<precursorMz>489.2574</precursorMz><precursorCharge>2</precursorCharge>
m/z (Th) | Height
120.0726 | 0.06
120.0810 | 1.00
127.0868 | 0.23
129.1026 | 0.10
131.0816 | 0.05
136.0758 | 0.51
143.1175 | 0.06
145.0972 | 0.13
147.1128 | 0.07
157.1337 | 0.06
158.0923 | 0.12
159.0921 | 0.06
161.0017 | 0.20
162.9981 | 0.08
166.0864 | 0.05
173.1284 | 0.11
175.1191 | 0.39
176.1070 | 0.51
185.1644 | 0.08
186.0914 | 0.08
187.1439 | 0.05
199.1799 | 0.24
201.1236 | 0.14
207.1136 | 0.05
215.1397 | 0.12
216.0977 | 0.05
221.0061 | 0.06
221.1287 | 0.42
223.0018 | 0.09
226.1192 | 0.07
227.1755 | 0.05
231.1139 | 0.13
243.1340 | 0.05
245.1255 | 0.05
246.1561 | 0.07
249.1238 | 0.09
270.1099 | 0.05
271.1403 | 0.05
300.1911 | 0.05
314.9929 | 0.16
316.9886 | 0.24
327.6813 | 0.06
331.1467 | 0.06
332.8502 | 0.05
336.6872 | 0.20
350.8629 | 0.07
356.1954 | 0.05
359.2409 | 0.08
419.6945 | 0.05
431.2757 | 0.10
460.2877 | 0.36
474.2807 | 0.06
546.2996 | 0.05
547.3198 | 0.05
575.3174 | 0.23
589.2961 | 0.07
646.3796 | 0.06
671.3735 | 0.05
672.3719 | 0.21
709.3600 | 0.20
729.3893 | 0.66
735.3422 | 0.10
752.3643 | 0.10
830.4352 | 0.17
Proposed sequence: FTGPDTLAR
Reliability: 0.99
Also possible: none
Modifications: none | Chemical formula: C43H68N12O14 | Calculated mass: 976.4978 Da | Precursor error: +2.5 ppm | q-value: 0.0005 | From protein: VWFA domain-containing protein (PTSG_00776, F2TXF8) | Position in protein: 241-249 | Protein's organism: Salpingoeca rosetta | Observed mass: 976.500 Da | Residues whose order the peaks leave open: none
Explained peaks:
* 175.1191 = y1+ +R
* 246.1561 = y2+ +A
* 359.2409 = y3+ +L
* 460.2877 = y4+ +T
* 575.3174 = y5+ +D
* 672.3719 = y6+ +P
* 336.6872 = y6++
* 729.3893 = y7+ +G
* 830.4352 = y8+ +T
* 249.1238 = b2+ +FT
* 158.0923 = y1-NH3+
* 327.6813 = y6-H2O++
* 356.1954 = y7-H2O++
* 231.1139 = b2-H2O+
* 221.1287 = a2+
* 187.1439 = internal-TL-CO
* 215.1397 = internal-TL
* 270.1099 = internal-GPD
* 120.0810 = imm(F)

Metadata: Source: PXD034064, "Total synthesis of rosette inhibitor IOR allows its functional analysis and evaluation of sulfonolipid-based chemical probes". The study examines the function and protein binding partners of the bacterial sulfonolipid IOR-1A, an inhibitor of rosette formation in the choanoflagellate Salpingoeca rosetta. Synthetic photoaffinity IOR probes were applied to live cells or lysates of S. rosetta and of the bacteria Algoriphagus machipongonensis and Echinicola pacifica. After UV crosslinking, probe-bound proteins were enriched and identified by chemical proteomics. Digestion enzyme: trypsin.